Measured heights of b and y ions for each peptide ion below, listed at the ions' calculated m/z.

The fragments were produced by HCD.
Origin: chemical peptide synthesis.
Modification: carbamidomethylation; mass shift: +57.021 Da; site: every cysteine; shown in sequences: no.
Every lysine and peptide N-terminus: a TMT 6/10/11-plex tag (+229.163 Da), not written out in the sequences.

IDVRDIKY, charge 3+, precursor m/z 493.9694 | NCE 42
<pre>
mz:182.081 h:2 annotation:y1
mz:343.254 h:16 annotation:b1
mz:357.229 h:2 annotation:b4++
mz:384.229 h:1 annotation:y4++
mz:414.742 h:8 annotation:b5++
mz:458.281 h:100 annotation:b2
mz:462.279 h:2 annotation:y5++
mz:471.285 h:1 annotation:b6++
mz:511.813 h:56 annotation:y6++
mz:539.339 h:22 annotation:y2
mz:557.350 h:8 annotation:b3
mz:569.327 h:3 annotation:y7++
mz:652.423 h:11 annotation:y3
mz:767.450 h:13 annotation:y4
mz:828.478 h:1 annotation:b5
mz:941.562 h:1 annotation:b6
</pre>

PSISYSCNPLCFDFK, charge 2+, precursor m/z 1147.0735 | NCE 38
<pre>
mz:376.276 h:55 annotation:y1
mz:414.255 h:53 annotation:b2
mz:523.344 h:100 annotation:y2
mz:527.339 h:38 annotation:b3
mz:614.371 h:38 annotation:b4
mz:638.371 h:19 annotation:y3
mz:777.434 h:21 annotation:b5
mz:785.440 h:17 annotation:y4
mz:864.466 h:16 annotation:b6
mz:945.470 h:22 annotation:y5
mz:1024.497 h:11 annotation:b7
mz:1058.554 h:4 annotation:y6
mz:1138.540 h:37 annotation:b8
mz:1155.607 h:27 annotation:y7
mz:1235.593 h:6 annotation:b9
mz:1269.650 h:3 annotation:y8
mz:1516.713 h:5 annotation:y10
</pre>

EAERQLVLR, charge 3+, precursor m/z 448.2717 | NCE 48
<pre>
mz:175.119 h:100 annotation:y1
mz:288.203 h:22 annotation:y2
mz:358.200 h:40 annotation:b4++
mz:359.213 h:55 annotation:b1
mz:387.271 h:26 annotation:y3
mz:392.761 h:4 annotation:y6++
mz:422.230 h:25 annotation:b5++
mz:430.250 h:45 annotation:b2
mz:478.772 h:9 annotation:b6++
mz:492.801 h:5 annotation:y8++
mz:500.355 h:18 annotation:y4
mz:559.292 h:26 annotation:b3
mz:628.414 h:10 annotation:y5
mz:715.394 h:6 annotation:b4
</pre>

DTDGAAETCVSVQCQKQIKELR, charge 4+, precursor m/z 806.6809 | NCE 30
<pre>
mz:175.119 h:36 annotation:y1
mz:288.203 h:29 annotation:y2
mz:345.197 h:29 annotation:b1
mz:561.272 h:57 annotation:b3
mz:618.293 h:14 annotation:b4
mz:659.056 h:21 annotation:y12+++
mz:689.330 h:57 annotation:b5
mz:692.078 h:7 annotation:y13+++
mz:745.422 h:14 annotation:y14+++
mz:760.367 h:50 annotation:b6
mz:779.105 h:36 annotation:y15+++
mz:831.000 h:21 annotation:y9++
mz:845.798 h:7 annotation:y17+++
mz:888.484 h:29 annotation:y19+++
mz:889.410 h:43 annotation:b7
mz:895.030 h:36 annotation:y10++
mz:944.564 h:29 annotation:y11++
mz:960.509 h:7 annotation:y21+++
mz:988.080 h:100 annotation:y12++
mz:990.458 h:14 annotation:b8
mz:1017.202 h:7 annotation:b21+++
mz:1037.614 h:43 annotation:y13++
mz:1117.629 h:29 annotation:y14++
mz:1150.488 h:7 annotation:b9
mz:1168.153 h:21 annotation:y15++
</pre>

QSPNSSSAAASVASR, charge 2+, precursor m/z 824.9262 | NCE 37
<pre>
mz:175.119 h:32 annotation:y1
mz:262.151 h:5 annotation:y2
mz:333.188 h:8 annotation:y3
mz:358.229 h:100 annotation:b1
mz:432.257 h:3 annotation:y4
mz:445.261 h:71 annotation:b2
mz:519.289 h:9 annotation:y5
mz:590.326 h:10 annotation:y6
mz:656.357 h:8 annotation:b4
mz:661.363 h:11 annotation:y7
mz:732.400 h:11 annotation:y8
mz:743.389 h:8 annotation:b5
mz:819.432 h:19 annotation:y9
mz:830.421 h:10 annotation:b6
mz:906.464 h:18 annotation:y10
mz:917.453 h:13 annotation:b7
mz:988.490 h:14 annotation:b8
mz:993.496 h:15 annotation:y11
mz:1059.527 h:16 annotation:b9
mz:1107.539 h:13 annotation:y12
mz:1130.564 h:13 annotation:b10
mz:1204.592 h:88 annotation:y13
mz:1217.596 h:15 annotation:b11
mz:1291.624 h:68 annotation:y14
mz:1387.702 h:5 annotation:b13
</pre>

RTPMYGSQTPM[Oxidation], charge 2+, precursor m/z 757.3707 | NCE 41
<pre>
mz:166.053 h:46 annotation:y1
mz:263.106 h:100 annotation:y2
mz:364.154 h:6 annotation:y3
mz:386.271 h:16 annotation:b1
mz:439.741 h:4 annotation:b5++
mz:468.252 h:8 annotation:b6++
mz:487.319 h:4 annotation:b2
mz:511.768 h:18 annotation:b7++
mz:575.797 h:30 annotation:b8++
mz:626.321 h:5 annotation:b9++
mz:715.412 h:8 annotation:b4
mz:878.476 h:6 annotation:b5
mz:935.497 h:10 annotation:b6
mz:1022.529 h:23 annotation:b7
mz:1150.588 h:13 annotation:b8
mz:1251.635 h:6 annotation:b9
</pre>

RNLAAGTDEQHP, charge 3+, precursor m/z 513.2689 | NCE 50
<pre>
mz:116.071 h:25 annotation:y1
mz:193.639 h:7 annotation:b1++
mz:250.661 h:15 annotation:b2++
mz:253.130 h:3 annotation:y2
mz:307.203 h:9 annotation:b3++
mz:342.721 h:14 annotation:b4++
mz:378.240 h:10 annotation:b5++
mz:386.271 h:7 annotation:b1
mz:406.751 h:17 annotation:b6++
mz:457.274 h:8 annotation:b7++
mz:500.314 h:5 annotation:b2
mz:514.788 h:100 annotation:b8++
mz:579.309 h:5 annotation:b9++
mz:613.398 h:5 annotation:b3
mz:684.435 h:6 annotation:b4
mz:755.473 h:4 annotation:b5
mz:812.494 h:6 annotation:b6
mz:913.542 h:3 annotation:b7
mz:1028.569 h:25 annotation:b8
</pre>

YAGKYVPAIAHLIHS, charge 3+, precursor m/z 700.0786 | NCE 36
<pre>
mz:243.109 h:39 annotation:y2
mz:356.193 h:7 annotation:y3
mz:393.234 h:3 annotation:b1
mz:439.779 h:3 annotation:b4++
mz:464.271 h:2 annotation:b2
mz:469.277 h:2 annotation:y4
mz:521.310 h:10 annotation:b5++
mz:570.845 h:37 annotation:b6++
mz:606.336 h:1 annotation:y5
mz:619.371 h:6 annotation:b7++
mz:654.889 h:38 annotation:b8++
mz:711.431 h:39 annotation:b9++
mz:746.950 h:100 annotation:b10++
mz:815.479 h:18 annotation:b11++
mz:872.022 h:5 annotation:b12++
mz:928.564 h:2 annotation:b13++
mz:958.547 h:1 annotation:y9
mz:1041.613 h:2 annotation:b5
mz:1140.682 h:5 annotation:b6
mz:1308.772 h:1 annotation:b8
mz:1492.893 h:2 annotation:b10
</pre>

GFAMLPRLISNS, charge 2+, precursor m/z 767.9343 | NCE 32
<pre>
mz:636.338 h:50 annotation:b4
mz:715.413 h:50 annotation:b11++
mz:749.422 h:100 annotation:b5
mz:786.447 h:50 annotation:y7
</pre>

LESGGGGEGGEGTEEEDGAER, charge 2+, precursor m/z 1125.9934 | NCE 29
<pre>
mz:175.119 h:19 annotation:y1
mz:304.162 h:2 annotation:y2
mz:343.254 h:18 annotation:b1
mz:375.199 h:1 annotation:y3
mz:432.220 h:100 annotation:y4
mz:472.297 h:26 annotation:b2
mz:547.247 h:10 annotation:y5
mz:559.329 h:11 annotation:b3
mz:616.350 h:8 annotation:b4
mz:673.372 h:6 annotation:b5
mz:676.290 h:10 annotation:y6
mz:730.393 h:6 annotation:b6
mz:787.415 h:6 annotation:b7
mz:805.332 h:11 annotation:y7
mz:916.457 h:24 annotation:b8
mz:934.375 h:3 annotation:y8
mz:973.479 h:6 annotation:b9
mz:1030.500 h:5 annotation:b10
mz:1035.422 h:2 annotation:y9
mz:1092.444 h:19 annotation:y10
mz:1159.543 h:21 annotation:b11
mz:1216.564 h:4 annotation:b12
mz:1221.487 h:2 annotation:y11
mz:1278.508 h:5 annotation:y12
mz:1317.612 h:5 annotation:b13
mz:1335.530 h:21 annotation:y13
mz:1446.655 h:10 annotation:b14
mz:1464.572 h:2 annotation:y14
mz:1521.594 h:4 annotation:y15
mz:1575.697 h:8 annotation:b15
mz:1578.615 h:4 annotation:y16
mz:1635.636 h:5 annotation:y17
mz:1692.658 h:6 annotation:y18
mz:1704.740 h:6 annotation:b16
mz:1779.690 h:13 annotation:y19
mz:1819.767 h:40 annotation:b17
mz:1908.733 h:8 annotation:y20
mz:1947.825 h:2 annotation:b19
</pre>